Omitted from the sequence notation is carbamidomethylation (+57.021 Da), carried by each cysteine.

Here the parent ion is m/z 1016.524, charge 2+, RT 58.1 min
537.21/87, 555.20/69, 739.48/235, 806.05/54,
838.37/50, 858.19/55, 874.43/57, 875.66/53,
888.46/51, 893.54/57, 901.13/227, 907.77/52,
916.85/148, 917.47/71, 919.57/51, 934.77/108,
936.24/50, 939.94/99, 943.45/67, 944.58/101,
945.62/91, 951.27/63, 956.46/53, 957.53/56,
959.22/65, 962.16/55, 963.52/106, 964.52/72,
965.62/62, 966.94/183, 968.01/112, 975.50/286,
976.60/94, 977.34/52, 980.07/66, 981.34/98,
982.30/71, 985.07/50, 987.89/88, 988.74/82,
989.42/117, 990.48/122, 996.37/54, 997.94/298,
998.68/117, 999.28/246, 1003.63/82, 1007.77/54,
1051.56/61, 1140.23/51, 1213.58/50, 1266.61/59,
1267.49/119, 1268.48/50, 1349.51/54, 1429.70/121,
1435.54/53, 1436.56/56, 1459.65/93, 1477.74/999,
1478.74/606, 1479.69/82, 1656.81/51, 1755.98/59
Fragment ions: y7 = 888.46, y8 = 1051.56, y10 = 1267.49, y12 = 1477.74, y12 2+ = 739.48, y15 2+ = 901.13, y16 2+ = 944.58, b6 = 555.20, b10 = 981.34, b13 = 1429.70, y12-H2O = 1459.65, b6-H2O = 537.21, b10-H2O = 963.52, b10-H2O 13C = 964.52, b10 13C = 982.30, y10 13C = 1268.48, y12 13C = 1478.74
Candidate peptides:
- SGSPLIPLSEYREPEVMK (confidence 0.90)
Chemical formula: C90H146N22O29S | Monoisotopic mass: 2031.0347 Da | Intensity explained: 44% | Bonds covered: 7 of 17 | Measured neutral mass: 2031.033 Da

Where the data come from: Proteins were proteolysed with trypsin. Ion dissociation was performed by CID. Fragments were measured at unit resolution, so match them within 0.5 m/z.